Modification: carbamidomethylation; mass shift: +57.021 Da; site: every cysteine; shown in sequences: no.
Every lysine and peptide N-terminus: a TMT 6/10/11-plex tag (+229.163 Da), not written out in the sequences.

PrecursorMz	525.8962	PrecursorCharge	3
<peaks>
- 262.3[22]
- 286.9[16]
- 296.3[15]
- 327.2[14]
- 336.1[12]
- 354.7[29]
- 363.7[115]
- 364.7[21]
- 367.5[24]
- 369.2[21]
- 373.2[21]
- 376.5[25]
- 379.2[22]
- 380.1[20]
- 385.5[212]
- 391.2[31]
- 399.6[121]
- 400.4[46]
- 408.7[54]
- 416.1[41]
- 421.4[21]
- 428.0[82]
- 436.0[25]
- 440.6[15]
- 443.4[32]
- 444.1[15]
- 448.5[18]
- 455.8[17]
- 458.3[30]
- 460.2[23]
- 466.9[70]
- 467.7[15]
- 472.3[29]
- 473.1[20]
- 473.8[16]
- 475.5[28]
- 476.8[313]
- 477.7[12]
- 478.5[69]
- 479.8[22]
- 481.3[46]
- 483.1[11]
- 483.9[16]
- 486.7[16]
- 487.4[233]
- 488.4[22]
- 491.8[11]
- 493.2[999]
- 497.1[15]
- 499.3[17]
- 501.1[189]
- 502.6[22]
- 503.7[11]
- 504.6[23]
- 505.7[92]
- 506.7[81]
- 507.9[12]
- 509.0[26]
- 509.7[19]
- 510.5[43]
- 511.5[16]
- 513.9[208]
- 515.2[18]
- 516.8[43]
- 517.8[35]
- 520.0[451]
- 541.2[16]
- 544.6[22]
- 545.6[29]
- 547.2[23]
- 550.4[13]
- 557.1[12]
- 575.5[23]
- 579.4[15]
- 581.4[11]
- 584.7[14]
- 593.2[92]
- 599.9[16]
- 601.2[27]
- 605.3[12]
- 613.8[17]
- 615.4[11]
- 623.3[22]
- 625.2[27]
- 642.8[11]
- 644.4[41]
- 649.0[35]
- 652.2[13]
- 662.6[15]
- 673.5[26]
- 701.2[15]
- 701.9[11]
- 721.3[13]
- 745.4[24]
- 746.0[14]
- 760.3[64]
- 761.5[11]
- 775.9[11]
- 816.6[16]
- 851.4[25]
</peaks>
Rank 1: LDGETAS(+79.97)DSESR
Probability correct: 85%
Not ruled out: LDGETASDS(+79.97)ESR (prob. 10%)
The doubt is over which residue is modified.
Modified residues: phosphorylation on S7
Monoisotopic mass: 1574.6664 Da
Precursor error: +0.2 ppm
Share of listed intensity explained: 42%
Species: Mus musculus
Measured neutral mass: 1574.667 Da
Residues the ladder does not order: L1-D2, G3-E4, D8-S9, S11-R12
Ions assigned, taking the likeliest candidate: 262.3 y2+ | 391.2 y3+ | 593.2 y5+ | 760.3 y6+ | 458.3 b2+ | 644.4 b4+ | 745.4 b5+ | 501.1 b8-H3PO4++ | 487.4 a3+ | 493.2 parent-H3PO4+++ | 520.0 parent-H2O+++ | 761.5 y6+ 13C

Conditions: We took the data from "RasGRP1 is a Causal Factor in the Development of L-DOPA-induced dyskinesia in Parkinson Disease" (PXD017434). Material from Mus musculus was analysed. Enzyme used for proteolysis: trypsin. Instrument: Orbitrap Fusion (fragmentation by CID). Fragments were measured at unit resolution, so match them within 0.5 m/z.